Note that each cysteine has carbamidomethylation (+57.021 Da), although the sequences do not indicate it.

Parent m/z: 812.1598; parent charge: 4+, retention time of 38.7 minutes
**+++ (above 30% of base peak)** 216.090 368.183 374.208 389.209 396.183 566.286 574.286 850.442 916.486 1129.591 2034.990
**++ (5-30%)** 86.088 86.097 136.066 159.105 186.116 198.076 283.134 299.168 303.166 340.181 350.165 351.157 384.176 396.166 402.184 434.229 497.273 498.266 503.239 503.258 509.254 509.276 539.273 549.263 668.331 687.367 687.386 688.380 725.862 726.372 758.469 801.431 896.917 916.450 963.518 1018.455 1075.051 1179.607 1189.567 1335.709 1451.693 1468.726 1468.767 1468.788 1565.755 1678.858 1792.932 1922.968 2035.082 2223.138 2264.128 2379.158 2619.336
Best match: SVNTLLGLANDINQNLDDRSEIYIAEAGAR
Assignment confidence: 45%
Lower-ranked matches: SVNTLLGIANDINQNLDDRSEIYIAEAGAR, probability 45%
I/L variants: identical fragment masses.
Ion assignments for the leading candidate:
y6 574.286
y18 2034.990
y4 374.208
y8 850.442
imm. L/I 86.097
y5 503.258
y14 1565.755
y9 963.518
y12 1335.709
y15 1678.858
y7 687.386
b5-H2O 497.273
y11 1179.607
b22-NH3 2379.158
y13 2+ 725.862

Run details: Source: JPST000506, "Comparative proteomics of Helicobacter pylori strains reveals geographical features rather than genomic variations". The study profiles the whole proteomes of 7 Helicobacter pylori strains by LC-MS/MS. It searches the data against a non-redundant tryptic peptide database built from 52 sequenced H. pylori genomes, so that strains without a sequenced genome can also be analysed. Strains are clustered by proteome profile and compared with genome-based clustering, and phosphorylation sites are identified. Sample details: organism: Helicobacter pylori. The protease used was trypsin.